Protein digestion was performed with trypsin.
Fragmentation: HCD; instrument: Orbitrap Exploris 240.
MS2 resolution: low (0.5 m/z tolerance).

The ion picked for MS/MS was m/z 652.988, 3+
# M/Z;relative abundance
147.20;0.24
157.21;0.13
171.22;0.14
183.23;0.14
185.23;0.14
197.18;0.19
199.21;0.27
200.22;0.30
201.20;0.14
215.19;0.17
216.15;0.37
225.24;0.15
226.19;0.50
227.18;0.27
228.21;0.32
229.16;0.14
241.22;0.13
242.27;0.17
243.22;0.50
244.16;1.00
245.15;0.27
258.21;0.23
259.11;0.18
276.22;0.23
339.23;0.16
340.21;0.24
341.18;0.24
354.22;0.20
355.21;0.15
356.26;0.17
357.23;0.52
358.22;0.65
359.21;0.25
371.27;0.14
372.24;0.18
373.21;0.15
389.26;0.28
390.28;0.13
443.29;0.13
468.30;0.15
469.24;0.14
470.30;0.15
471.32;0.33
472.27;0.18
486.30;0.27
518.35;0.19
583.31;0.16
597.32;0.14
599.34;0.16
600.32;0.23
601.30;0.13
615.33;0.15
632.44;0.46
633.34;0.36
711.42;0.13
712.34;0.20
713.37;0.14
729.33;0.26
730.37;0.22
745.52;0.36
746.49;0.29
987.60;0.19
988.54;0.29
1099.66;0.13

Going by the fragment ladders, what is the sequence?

Given a precursor m/z of 652.988 and a charge of 3+, the neutral mass equals 1955.942 Da.

y fragments, read from the C-terminus, starting with one water and one proton (19.018):
y1 147.20: +128.18 = K/Q
y2 276.22: +129.02 = E
y3 389.26: +113.04 = L/I
y4 518.35: +129.09 = E
y5 632.44: +114.09 = N
y6 745.52: +113.08 = L/I
y8 987.60: +242.08 = possibly E + L/I, or K/Q + N
Spacing between the final y ion and MH+: 969.35 = an unresolved gap

b ladder (N-terminus first), start = proton (1.007):
b2 244.16: +243.15 = possibly D + K/Q, or E + N, or G + W, or R + S
b3 358.22: +114.06 = N
b4 471.32: +113.10 = L/I
b5 600.32: +129.00 = E
b6 729.33: +129.01 = E

b 729.33 plus y 987.60 differs from the neutral mass plus two protons by 241.03 = possibly K/Q + L/I

Result: <gap 243.15>NLEE<gap 241.03><gap 242.08>LNELE(K/Q), incomplete where a mass is shown. Read L as L or I.

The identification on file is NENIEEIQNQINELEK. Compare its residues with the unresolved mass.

243.15 = NE (calculated 243.086)
241.03 = IQ (calculated 241.143)
242.08 = NQ (calculated 242.102)
The peptide's calculated mass is 1955.944 Da.

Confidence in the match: almost certain
Fragment annotation: 147.20 = y_1, 216.15 = a_2, 226.19 = b_2-H2O, 244.16 = b_2, 258.21 = y_2-H2O, 276.22 = y_2, 340.21 = b_3-H2O, 341.18 = b_3-NH3, 358.22 = b_3, 371.27 = y_3-H2O, 372.24 = y_3-NH3, 389.26 = y_3, 443.29 = a_4, 471.32 = b_4, 518.35 = y_4, 583.31 = b_5-NH3, 600.32 = b_5, 632.44 = y_5, 711.42 = b_6-H2O or b_12-H2O^2, 712.34 = b_6-NH3, 729.33 = b_6, 745.52 = y_6, 987.60 = y_8